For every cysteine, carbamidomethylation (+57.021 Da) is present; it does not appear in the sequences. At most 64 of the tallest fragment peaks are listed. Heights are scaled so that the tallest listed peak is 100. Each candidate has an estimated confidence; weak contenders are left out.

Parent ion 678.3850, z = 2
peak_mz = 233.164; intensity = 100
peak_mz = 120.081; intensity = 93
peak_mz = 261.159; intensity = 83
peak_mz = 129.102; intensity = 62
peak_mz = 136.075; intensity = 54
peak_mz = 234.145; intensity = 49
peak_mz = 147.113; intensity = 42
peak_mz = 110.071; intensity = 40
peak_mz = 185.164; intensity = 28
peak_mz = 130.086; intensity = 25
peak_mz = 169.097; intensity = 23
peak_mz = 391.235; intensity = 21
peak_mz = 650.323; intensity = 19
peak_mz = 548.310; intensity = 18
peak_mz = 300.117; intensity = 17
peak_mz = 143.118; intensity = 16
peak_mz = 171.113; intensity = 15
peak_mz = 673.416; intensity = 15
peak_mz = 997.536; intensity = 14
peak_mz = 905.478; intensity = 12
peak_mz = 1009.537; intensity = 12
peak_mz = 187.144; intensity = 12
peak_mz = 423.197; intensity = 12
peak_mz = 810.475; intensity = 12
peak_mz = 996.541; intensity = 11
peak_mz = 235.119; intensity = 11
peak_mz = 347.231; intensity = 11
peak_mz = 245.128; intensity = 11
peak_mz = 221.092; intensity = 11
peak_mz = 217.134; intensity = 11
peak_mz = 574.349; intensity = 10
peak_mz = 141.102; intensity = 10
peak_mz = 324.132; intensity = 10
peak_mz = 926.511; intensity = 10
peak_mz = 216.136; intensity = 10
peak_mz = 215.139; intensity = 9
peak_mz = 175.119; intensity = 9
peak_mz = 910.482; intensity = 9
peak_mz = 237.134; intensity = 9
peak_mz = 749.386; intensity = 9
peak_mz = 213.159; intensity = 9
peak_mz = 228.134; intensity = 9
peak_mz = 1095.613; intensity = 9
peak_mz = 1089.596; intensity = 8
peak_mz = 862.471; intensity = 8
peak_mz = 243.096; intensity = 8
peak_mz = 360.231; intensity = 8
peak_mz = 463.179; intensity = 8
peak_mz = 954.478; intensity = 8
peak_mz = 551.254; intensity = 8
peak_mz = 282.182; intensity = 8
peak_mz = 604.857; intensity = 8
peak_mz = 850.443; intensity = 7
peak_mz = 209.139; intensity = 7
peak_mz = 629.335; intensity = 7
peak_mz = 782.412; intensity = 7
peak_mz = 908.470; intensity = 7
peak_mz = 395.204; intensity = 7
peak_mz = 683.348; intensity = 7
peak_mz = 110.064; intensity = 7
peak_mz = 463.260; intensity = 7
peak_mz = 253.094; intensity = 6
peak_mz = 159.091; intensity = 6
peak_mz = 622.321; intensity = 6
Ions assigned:
mz,ion
147.11,y1 +K
234.15,y2 +S
347.23,y3 +I
574.35,y5 +QV
673.42,y6 +V
810.48,y7 +H
463.26,y8++ +D
996.54,y9 +A
1095.61,y10 +V
548.31,y10++
604.86,y11++ +L
261.16,b2 +FL
360.23,b3 +V
683.35,b6 +ADH
782.41,b7 +V
910.48,b8 +Q
1009.54,b9 +V
129.10,y1-H2O
130.09,y1-NH3
216.14,y2-H2O
908.47,y8-NH3
233.16,a2
143.12,internal VA-CO
171.11,internal VA
185.16,internal LV-CO
209.14,internal HV-CO
213.16,internal LV
228.13,internal VQ
237.13,internal HV
253.09,internal DH
324.13,internal ADH
423.20,internal VADH
110.07,imm. H
120.08,imm. F
997.54,y9 M+1
Possible identities:
  FLVADHVQVISK	0.99
Modifications: none; Elemental formula: C63H102N16O17; Calculated mass: 1354.7609 Da; Mass error: -4.0 ppm; Explained intensity: 70%; Backbone bonds with an ion: 11 of 11; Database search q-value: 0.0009; Protein: Hsp90 family chaperone (DASC09_009120, A0AAV5QG49); Order taken from the database: none

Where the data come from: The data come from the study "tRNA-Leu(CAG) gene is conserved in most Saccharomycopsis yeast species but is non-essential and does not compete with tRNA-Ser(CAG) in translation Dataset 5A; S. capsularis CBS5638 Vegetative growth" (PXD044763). The sample material stems from Saccharomycopsis capsularis. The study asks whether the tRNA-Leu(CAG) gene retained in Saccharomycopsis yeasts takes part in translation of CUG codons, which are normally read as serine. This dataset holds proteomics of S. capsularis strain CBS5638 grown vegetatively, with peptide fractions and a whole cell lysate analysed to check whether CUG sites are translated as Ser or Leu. For digestion, trypsin was used. The spectra come from Q Exactive, and fragmentation was by HCD.